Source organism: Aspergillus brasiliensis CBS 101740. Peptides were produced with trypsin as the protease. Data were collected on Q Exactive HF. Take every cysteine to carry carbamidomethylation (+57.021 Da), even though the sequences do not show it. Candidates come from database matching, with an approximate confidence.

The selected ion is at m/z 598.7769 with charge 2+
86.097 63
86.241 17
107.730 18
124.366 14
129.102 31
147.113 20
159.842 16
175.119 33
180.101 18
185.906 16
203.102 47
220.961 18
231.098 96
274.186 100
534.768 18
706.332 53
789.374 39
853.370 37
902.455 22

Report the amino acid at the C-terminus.
Arginine, written R.

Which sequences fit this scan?
TEIM[Oxidation]ETSDVR
Confidence in the match: firm

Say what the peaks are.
{"y2": 274.186, "b2": 231.098, "L/I immonium": 86.097, "y6": 706.332, "a2": 203.102, "y7-CH4SO": 789.374, "y7": 853.370, "y1": 175.119, "y8-CH4SO": 902.455}

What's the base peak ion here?
m/z 274.186 represents y2, namely the last 2 residues (VR), charge 1+.